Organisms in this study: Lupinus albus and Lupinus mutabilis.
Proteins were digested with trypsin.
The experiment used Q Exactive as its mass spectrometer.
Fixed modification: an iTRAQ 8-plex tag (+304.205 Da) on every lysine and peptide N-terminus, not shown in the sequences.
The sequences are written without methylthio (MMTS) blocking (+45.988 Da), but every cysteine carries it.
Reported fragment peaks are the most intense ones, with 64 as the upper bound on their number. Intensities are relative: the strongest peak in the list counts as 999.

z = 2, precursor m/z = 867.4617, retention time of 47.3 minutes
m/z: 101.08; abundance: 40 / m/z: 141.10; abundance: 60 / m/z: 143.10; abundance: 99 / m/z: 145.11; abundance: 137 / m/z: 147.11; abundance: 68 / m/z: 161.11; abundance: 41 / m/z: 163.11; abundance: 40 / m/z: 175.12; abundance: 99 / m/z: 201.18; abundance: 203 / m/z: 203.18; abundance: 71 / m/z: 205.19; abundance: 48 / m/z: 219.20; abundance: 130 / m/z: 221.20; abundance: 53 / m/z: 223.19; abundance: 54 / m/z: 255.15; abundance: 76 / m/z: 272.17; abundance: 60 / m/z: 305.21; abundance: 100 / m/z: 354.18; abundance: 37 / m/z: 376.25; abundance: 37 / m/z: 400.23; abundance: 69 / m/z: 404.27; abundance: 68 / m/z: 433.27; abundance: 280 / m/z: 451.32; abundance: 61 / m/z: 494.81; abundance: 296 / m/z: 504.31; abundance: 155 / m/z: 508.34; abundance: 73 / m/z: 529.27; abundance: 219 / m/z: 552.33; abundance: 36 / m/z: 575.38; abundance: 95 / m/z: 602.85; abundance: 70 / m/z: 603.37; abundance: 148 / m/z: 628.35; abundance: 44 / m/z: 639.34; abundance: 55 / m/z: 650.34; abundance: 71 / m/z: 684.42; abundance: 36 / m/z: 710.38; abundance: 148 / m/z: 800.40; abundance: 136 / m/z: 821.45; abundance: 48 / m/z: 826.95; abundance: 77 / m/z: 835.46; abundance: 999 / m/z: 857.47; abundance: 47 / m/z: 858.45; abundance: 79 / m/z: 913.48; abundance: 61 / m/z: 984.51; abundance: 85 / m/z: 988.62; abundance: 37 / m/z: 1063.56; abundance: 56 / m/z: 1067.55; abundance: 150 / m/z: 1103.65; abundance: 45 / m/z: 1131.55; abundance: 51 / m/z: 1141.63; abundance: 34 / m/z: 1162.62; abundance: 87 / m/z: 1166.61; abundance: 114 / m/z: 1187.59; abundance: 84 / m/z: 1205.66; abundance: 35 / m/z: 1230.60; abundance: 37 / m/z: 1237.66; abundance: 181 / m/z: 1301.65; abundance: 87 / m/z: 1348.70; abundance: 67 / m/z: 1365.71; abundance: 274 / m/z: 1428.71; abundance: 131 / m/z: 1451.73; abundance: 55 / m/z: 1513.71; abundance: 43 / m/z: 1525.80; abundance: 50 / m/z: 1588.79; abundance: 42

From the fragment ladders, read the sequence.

Precursor m/z 867.4617, charge 2+, neutral mass 1732.909 Da.

Stepping through the y ions from the C-terminus, beginning from water plus a proton (19.018):
y1 175.12: +156.10 = R
y2 272.17: +97.05 = P
y3 400.23: +128.06 = Q
y4 529.27: +129.04 = E
y 800.40: +271.13 = a gap (could be D + R, in either order)
y 913.48: +113.08 = L/I
y 984.51: +71.03 = A
y 1131.55: +147.04 = M(+15.99)
y 1230.60: +99.05 = V
y 1301.65: +71.05 = A
End of the y ladder to MH+: 432.27 = Q with the terminal +304.21

b-ion ladder, read starting at the N-terminus, from a single proton (1.007):
b1 433.27: +432.26 = Q with the terminal +304.21
b2 504.31: +71.04 = A
b3 603.37: +99.06 = V
b5 821.45: +218.08 = a gap (could be A + M(+15.99), or M + S, in either order)
b 1205.66: +384.21 = unidentified residues

These steps get as far as QAVM[Oxidation]AL{271.13}EQPR, leaving the gaps open. Read L as L or I.

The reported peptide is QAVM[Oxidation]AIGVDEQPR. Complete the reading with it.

GVD weighs 271.117, for the gap of 271.13.
Its calculated mass is 1732.908 Da, and the precursor gives 1732.909.

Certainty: 99%
Fragment matches:
175.12: y1
255.15: y2-NH3
272.17: y2
305.21: intact tag
400.23: y3
433.27: b1
504.31: b2
529.27: y4
575.38: a3
603.37: b3
800.40: y7
821.45: b5
835.46: precursor-CH4SO(2+)
858.45: precursor-H2O(2+)
913.48: y8
984.51: y9
1067.55: y10-CH4SO
1131.55: y10
1166.61: y11-CH4SO
1205.66: b9
1230.60: y11
1237.66: y12-CH4SO
1301.65: y12